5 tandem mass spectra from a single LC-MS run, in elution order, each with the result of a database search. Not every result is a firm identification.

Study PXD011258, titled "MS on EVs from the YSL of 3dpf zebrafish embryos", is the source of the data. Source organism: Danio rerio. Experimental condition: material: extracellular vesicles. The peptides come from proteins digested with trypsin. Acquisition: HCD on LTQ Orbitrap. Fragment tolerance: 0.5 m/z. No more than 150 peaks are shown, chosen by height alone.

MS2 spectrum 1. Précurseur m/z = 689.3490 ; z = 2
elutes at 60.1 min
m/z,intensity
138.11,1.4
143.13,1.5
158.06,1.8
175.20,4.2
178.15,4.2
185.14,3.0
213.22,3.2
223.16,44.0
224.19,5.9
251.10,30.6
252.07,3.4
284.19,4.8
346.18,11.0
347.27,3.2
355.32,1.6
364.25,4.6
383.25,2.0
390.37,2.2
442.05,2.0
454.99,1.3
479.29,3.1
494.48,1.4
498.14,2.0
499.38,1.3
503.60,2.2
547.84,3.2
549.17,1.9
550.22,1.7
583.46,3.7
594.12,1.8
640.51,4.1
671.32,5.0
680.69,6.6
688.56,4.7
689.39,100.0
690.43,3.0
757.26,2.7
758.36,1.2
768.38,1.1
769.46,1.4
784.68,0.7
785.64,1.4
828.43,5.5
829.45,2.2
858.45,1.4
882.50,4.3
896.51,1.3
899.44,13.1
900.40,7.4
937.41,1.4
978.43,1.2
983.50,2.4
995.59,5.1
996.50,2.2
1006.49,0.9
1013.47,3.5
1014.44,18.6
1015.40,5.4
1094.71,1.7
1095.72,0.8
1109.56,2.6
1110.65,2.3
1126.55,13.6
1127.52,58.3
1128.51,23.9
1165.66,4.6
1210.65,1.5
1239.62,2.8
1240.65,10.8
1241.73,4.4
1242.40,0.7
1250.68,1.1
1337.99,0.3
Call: HILN[Deamidated]AAYNTGFR, confident
Explained intensity: 53%
Measured neutral mass: 1376.683 Da
Peak labels:
* 158.06 = y1-NH3
* 175.20 = y1
* 223.16 = a2
* 251.10 = b2
* 346.18 = b3-H2O
* 364.25 = b3
* 479.29 = b4
* 680.69 = p-H2O++
* 828.43 = y7
* 829.45 = y7 isotope
* 882.50 = y8-NH3
* 899.44 = y8
* 900.40 = y8 isotope
* 1014.44 = y9
* 1015.40 = y9 isotope
* 1109.56 = y10-H2O
* 1110.65 = y10-H2O isotope
* 1127.52 = y10
* 1128.51 = y10 isotope
* 1240.65 = y11
* 1241.73 = y11 isotope

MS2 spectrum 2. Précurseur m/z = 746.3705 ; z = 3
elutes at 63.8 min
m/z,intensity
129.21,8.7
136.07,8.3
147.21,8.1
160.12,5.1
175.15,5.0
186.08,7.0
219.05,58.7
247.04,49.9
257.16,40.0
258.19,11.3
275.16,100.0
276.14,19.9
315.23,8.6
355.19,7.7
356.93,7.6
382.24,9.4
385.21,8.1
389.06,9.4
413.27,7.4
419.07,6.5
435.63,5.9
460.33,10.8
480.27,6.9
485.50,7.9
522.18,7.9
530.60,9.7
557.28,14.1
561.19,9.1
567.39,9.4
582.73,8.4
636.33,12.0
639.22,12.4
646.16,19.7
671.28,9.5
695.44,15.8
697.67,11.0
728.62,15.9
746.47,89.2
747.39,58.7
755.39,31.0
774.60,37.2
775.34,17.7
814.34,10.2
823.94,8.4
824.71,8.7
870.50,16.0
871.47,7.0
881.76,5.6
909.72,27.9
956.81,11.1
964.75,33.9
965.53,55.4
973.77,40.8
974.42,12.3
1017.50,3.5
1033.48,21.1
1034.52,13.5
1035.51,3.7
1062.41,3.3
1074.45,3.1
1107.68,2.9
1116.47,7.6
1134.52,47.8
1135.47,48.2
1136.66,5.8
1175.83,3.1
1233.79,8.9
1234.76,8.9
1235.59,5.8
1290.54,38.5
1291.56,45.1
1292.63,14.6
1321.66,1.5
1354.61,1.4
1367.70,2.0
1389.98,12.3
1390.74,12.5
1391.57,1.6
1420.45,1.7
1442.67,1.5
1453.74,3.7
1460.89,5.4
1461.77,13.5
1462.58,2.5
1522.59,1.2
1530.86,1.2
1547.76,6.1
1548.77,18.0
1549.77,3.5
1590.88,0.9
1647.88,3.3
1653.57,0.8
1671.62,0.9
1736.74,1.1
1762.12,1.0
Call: no confident match
Measured neutral mass: 2236.090 Da

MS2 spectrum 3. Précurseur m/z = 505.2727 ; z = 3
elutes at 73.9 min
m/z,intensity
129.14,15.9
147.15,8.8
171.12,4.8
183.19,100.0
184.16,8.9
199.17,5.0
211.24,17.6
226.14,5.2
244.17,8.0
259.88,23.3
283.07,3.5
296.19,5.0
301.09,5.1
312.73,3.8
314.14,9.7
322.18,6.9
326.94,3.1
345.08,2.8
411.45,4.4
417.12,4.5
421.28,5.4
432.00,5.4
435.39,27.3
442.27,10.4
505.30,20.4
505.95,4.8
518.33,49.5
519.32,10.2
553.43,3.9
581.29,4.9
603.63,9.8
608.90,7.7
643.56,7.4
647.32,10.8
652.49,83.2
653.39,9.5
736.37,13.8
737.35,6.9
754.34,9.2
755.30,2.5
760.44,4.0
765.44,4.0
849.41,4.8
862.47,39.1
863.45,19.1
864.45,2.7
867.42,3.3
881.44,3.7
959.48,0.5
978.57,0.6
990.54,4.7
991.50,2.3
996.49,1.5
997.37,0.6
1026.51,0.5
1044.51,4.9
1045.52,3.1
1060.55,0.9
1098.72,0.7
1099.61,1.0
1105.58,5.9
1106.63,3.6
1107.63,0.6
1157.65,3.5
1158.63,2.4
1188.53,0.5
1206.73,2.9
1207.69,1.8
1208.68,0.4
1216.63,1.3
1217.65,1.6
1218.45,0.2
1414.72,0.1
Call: VEHSSLTLQ[Deamidated]PVFR, confident
Explained intensity: 26%
Measured neutral mass: 1512.796 Da
Peak labels:
* 211.24 = y3++
* 259.88 = y4++
* 322.18 = y2
* 421.28 = y3
* 518.33 = y4
* 519.32 = y4 isotope
* 643.56 = y11++
* 647.32 = y5
* 736.37 = b7-H2O
* 737.35 = b7-H2O isotope
* 754.34 = b7
* 755.30 = b7 isotope
* 760.44 = y6
* 849.41 = b8-H2O
* 867.42 = b8
* 996.49 = b9
* 997.37 = b9 isotope
* 1414.72 = y12

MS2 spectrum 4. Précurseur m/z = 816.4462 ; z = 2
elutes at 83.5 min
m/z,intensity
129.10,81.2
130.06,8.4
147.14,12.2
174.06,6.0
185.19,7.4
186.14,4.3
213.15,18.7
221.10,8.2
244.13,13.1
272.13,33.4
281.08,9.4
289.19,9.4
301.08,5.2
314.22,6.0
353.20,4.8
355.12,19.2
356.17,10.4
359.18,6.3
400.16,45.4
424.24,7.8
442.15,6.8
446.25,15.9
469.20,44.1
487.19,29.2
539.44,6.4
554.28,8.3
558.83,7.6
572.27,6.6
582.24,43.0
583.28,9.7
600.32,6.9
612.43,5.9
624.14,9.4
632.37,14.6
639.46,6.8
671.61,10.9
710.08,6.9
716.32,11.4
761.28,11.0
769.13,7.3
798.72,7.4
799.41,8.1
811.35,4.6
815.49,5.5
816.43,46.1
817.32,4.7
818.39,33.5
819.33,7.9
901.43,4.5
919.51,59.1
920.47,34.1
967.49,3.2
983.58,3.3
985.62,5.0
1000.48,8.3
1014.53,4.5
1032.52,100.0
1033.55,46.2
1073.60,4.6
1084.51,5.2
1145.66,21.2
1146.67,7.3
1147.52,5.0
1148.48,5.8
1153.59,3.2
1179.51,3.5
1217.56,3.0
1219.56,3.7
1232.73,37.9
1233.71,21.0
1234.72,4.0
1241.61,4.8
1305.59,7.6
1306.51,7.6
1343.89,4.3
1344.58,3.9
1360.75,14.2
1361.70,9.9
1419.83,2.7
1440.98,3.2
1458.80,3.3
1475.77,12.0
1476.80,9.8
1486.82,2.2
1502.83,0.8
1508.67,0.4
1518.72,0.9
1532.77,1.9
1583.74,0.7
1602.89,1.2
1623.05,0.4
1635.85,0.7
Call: [Carbamidomethyl]-VDQSILTGESVSVLK, unlikely / [Carbamidomethyl]-VDQSILTGESVSVIK, unlikely
Leucine and isoleucine cannot be told apart here.
Measured neutral mass: 1630.878 Da
Peak labels under the best match:
* 129.10 = a1
* 147.14 = y1
* 244.13 = a2
* 272.13 = b2
* 359.18 = y3
* 400.16 = b3
* 446.25 = y4
* 469.20 = b4-H2O
* 487.19 = b4
* 572.27 = a5
* 582.24 = b5-H2O
* 600.32 = b5
* 632.37 = y6
* 761.28 = y7
* 901.43 = y9-H2O
* 919.51 = y9
* 920.47 = y9 isotope
* 983.58 = b9-NH3
* 1000.48 = b9
* 1014.53 = y10-H2O
* 1032.52 = y10
* 1033.55 = y10 isotope
* 1145.66 = y11
* 1146.67 = y11 isotope
* 1232.73 = y12
* 1233.71 = y12 isotope
* 1344.58 = a13
* 1360.75 = y13
* 1361.70 = y13 isotope
* 1458.80 = y14-NH3
* 1475.77 = y14
* 1476.80 = y14 isotope

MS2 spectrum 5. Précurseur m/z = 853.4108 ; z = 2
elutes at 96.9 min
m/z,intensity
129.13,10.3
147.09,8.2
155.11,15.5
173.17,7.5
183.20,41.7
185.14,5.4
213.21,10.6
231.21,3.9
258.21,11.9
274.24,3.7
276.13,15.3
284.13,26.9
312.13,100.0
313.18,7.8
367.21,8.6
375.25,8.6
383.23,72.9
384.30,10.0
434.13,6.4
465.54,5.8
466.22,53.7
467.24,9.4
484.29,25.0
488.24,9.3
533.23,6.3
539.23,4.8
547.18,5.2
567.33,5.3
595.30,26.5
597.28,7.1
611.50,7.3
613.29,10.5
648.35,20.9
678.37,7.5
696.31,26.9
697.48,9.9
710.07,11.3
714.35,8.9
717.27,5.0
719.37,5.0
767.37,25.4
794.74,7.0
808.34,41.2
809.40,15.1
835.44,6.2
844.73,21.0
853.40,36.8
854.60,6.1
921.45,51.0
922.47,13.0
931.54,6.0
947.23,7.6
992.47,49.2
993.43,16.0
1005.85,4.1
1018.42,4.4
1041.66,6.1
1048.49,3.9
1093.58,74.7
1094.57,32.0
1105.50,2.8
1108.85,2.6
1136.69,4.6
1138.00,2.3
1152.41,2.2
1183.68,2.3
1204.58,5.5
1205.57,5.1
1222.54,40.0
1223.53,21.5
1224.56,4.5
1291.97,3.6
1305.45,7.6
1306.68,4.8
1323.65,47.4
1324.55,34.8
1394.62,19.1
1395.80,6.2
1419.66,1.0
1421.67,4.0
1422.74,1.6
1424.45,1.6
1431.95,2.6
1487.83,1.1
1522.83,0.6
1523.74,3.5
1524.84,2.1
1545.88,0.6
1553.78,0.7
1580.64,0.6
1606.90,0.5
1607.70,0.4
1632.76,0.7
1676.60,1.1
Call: [Delta:H(2)C(2)]-VGEATETALC[Carbamidomethyl]C[Carbamidomethyl]LVEK, probable
Explained intensity: 80%
Measured neutral mass: 1704.807 Da
Peak labels:
* 129.13 = y1-H2O
* 147.09 = y1
* 155.11 = a2
* 183.20 = b2
* 258.21 = y2-H2O
* 276.13 = y2
* 284.13 = a3
* 312.13 = b3
* 375.25 = y3
* 383.23 = b4
* 384.30 = b4 isotope
* 466.22 = b5-H2O
* 467.24 = b5-H2O isotope
* 484.29 = b5
* 488.24 = y4
* 547.18 = y9++
* 595.30 = b6-H2O
* 613.29 = b6
* 648.35 = y5
* 696.31 = b7-H2O
* 697.48 = b7-H2O isotope
* 714.35 = b7
* 767.37 = b8-H2O
* 808.34 = y6
* 809.40 = y6 isotope
* 844.73 = p-H2O++
* 921.45 = y7
* 922.47 = y7 isotope
* 992.47 = y8
* 993.43 = y8 isotope
* 1093.58 = y9
* 1094.57 = y9 isotope
* 1204.58 = y10-H2O
* 1222.54 = y10
* 1223.53 = y10 isotope
* 1323.65 = y11
* 1324.55 = y11 isotope
* 1394.62 = y12
* 1395.80 = y12 isotope
* 1523.74 = y13
* 1524.84 = y13 isotope